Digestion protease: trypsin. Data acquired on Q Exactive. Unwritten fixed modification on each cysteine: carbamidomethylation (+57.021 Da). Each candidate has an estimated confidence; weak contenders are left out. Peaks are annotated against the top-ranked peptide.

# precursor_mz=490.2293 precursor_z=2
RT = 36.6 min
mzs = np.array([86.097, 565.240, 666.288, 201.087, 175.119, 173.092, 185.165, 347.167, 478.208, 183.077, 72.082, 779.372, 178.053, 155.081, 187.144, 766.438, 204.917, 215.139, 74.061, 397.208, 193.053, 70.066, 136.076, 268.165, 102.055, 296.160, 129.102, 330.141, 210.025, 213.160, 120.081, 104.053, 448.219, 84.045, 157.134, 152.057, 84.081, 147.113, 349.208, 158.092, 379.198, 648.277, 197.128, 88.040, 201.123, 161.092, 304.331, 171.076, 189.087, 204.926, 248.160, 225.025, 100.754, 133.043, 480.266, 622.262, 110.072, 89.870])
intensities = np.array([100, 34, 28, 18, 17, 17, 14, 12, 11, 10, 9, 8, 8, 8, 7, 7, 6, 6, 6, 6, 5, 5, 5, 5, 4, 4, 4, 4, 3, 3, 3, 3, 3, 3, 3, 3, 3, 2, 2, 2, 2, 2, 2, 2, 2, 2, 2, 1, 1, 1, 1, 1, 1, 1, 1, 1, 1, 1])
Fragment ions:
74.061  imm. T
84.045  imm. E-H2O
86.097  imm. L/I
88.040  imm. D
102.055  a1
104.053  imm. M
158.092  y1-NH3
161.092  internal TS-CO
171.076  internal TS-H2O
173.092  a2
175.119  y1
183.077  b2-H2O
187.144  internal LT-CO
189.087  internal TS
197.128  internal LT-H2O
201.087  b2
215.139  internal LT
296.160  b3-H2O
330.141  y3-NH3
347.167  y3
397.208  b4-H2O
478.208  y4
565.240  y5
648.277  y6-H2O
666.288  y6
779.372  y7
Likeliest peptide: EALTSMGDR (99%)
Molecular formula: C38H66N12O16S
Precursor mass error: +0.0 ppm
Explained intensity: 73%
Bond coverage: 6 of 8
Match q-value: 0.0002